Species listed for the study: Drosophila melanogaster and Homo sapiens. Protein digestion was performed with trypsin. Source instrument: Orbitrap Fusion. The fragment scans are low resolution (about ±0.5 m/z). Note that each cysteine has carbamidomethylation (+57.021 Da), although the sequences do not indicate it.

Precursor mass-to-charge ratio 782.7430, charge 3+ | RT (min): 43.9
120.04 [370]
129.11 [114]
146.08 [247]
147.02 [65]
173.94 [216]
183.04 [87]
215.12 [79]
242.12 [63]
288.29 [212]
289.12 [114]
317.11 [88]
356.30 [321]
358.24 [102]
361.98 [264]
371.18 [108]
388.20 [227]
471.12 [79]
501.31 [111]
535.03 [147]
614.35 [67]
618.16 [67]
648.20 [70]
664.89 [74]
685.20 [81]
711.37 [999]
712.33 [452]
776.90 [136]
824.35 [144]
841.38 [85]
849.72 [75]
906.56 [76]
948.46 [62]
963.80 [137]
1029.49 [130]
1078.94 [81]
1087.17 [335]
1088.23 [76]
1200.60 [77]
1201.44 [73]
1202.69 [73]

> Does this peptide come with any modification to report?
Yes (acetylation on the N-terminus).

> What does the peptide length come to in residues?
Its length is 20 residues.

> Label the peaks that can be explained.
{"120.04": "immonium F", "146.08": "a1", "173.94": "b1", "242.12": "y2-H2O", "317.11": "y3", "356.30": "y7²⁺", "371.18": "y4-NH3", "388.20": "y4", "501.31": "y5", "535.03": "b4", "614.35": "y6", "648.20": "b5", "664.89": "y12²⁺", "711.37": "y7", "712.33": "y7 iso1", "824.35": "y8", "841.38": "y15-NH3²⁺ or y15-H2O²⁺", "849.72": "y15²⁺", "906.56": "y16²⁺", "963.80": "y17²⁺", "1029.49": "y18²⁺", "1087.17": "y19²⁺", "1200.60": "y11", "1201.44": "y11 iso1"}

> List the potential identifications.
#1 (ac)-MDMDLEQLKNDFLPLIAGIK 0.99

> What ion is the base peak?
m/z 711.37, ion y7, the last 7 residues (PLIAGIK), charge 1+.